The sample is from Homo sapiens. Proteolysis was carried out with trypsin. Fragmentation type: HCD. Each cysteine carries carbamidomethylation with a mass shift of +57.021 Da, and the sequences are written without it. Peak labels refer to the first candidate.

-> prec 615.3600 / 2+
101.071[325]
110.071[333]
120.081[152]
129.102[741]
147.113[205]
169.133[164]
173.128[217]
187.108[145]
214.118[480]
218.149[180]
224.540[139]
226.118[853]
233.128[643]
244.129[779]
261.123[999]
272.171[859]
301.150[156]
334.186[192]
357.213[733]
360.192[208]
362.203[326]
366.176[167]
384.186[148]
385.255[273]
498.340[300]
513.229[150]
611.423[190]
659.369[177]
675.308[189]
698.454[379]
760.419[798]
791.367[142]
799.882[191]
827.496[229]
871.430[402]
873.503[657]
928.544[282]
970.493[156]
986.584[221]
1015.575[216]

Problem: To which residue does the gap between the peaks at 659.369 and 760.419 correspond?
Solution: Taking the difference yields 101.050, in agreement with threonine (T), residue mass 101.048.

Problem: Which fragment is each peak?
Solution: 147.113 y1 +K, 218.149 y2 +A, 659.369 y6, 760.419 y7 +T, 873.503 y8 +L, 986.584 y9 +L, 244.129 b2 +[Carbamyl]-SI, 357.213 b3 +L, 129.102 y1-H2O, 226.118 b2-H2O, 101.071 imm(Q)

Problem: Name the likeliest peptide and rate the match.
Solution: [Carbamyl]-SILLTEQALAK
P(correct): 99%

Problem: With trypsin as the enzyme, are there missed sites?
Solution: Missed cleavages: none.

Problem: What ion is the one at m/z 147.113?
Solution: The ion y1 accounts for m/z 147.113: the last residue (K), charge 1+.

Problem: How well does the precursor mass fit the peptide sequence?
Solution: +2.2 ppm, based on a calculated m/z of 615.3586.